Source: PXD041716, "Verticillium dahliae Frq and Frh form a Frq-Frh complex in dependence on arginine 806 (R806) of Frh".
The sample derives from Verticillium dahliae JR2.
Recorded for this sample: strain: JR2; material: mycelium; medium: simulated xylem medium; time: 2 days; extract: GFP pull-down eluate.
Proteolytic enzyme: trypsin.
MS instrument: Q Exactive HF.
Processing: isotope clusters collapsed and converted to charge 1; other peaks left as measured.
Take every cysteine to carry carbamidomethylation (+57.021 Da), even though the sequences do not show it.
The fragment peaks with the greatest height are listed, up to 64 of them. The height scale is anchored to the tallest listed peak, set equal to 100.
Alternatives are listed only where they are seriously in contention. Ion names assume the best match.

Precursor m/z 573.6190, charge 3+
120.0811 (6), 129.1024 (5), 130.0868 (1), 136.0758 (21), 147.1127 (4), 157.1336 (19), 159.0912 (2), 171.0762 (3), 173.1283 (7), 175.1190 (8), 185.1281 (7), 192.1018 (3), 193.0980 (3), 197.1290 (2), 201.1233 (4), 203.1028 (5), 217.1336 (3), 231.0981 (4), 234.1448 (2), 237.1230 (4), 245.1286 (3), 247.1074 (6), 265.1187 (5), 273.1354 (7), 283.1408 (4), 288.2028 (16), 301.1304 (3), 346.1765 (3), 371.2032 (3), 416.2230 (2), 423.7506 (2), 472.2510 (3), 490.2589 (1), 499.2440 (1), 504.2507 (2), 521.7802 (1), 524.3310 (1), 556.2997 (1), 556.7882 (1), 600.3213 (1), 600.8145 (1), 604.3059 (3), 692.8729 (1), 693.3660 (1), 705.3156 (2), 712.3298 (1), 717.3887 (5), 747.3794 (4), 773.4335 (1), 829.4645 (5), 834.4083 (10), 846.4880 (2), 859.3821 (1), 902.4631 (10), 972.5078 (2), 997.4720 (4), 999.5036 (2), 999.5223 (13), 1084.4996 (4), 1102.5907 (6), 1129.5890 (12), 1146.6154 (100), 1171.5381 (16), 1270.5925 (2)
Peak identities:
120.0811,Imm-F
129.1024,y1-H2O
130.0868,y1-NH3
136.0758,Imm-Y
147.1127,y1
157.1336,a2
185.1281,b2
234.1448,y2
371.2032,y3
472.2510,y4
499.2440,y8^2+
747.3794,y6
834.4083,y7
997.4720,y8
1084.4996,y9
1171.5381,y10
Candidate peptides:
1. ALYTVSSYSFQTHSK, probability 0.99
Precursor mass error: +2.3 ppm
Explained intensity: 28%
Backbone bonds with an ion: 10 of 14
Order not fixed by the main ion series: A1-L2, Y3-V5, F10-Q11